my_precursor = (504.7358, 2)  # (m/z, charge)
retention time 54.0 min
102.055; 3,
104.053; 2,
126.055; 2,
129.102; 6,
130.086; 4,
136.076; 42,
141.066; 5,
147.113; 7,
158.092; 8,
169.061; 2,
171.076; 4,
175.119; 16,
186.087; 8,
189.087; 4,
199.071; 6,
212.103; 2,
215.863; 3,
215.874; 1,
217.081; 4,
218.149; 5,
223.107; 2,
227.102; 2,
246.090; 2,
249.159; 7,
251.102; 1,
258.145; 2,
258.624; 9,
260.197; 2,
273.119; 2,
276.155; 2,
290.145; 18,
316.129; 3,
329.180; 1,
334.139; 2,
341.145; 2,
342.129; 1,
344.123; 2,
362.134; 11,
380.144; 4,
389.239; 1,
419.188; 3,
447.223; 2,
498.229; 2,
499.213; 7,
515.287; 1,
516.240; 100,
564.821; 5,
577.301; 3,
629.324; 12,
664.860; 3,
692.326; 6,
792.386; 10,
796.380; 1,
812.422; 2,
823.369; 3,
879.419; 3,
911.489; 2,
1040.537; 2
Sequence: ESYIPEDR
Certainty: confident
Not ruled out: none found
Modifications: none
Formula: C43H65N11O17
Monoisotopic mass: 1007.4560 Da
Backbone bonds with an ion: 7 of 7
Marked peaks: a1 = 102.055 | immonium Y = 136.076 | y1-NH3 = 158.092 | y1 = 175.119 | a2 = 189.087 | b2-H2O = 199.071 | b2 = 217.081 | int. SY-CO = 223.107 | int. PE = 227.102 | int. SY = 251.102 | y4 2+ = 258.624 | y2-NH3 = 273.119 | y2 = 290.145 | int. PED = 342.129 | b3-H2O = 362.134 | b3 = 380.144 | y3 = 419.188 | y4-H2O = 498.229 | y4-NH3 = 499.213 | y4 = 516.240 | y5 = 629.324 | y6 = 792.386 | y7 = 879.419

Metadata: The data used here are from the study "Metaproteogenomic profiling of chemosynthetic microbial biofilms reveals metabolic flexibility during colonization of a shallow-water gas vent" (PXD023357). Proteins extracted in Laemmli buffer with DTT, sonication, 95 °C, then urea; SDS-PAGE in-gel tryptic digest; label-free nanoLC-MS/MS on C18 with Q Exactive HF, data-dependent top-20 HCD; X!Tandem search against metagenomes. The sample: organism: microbial mat metagenome (Epsilon- and Gammaproteobacteria); material: filamentous microbial biofilm; setting: shallow-water marine gas vent, about 3 m depth; extract: total protein, Laemmli buffer and urea, in-gel trypsin digest; method: label-free nanoLC-MS/MS, C18, Q Exactive HF, data-dependent acquisition. The proteins had been digested by trypsin.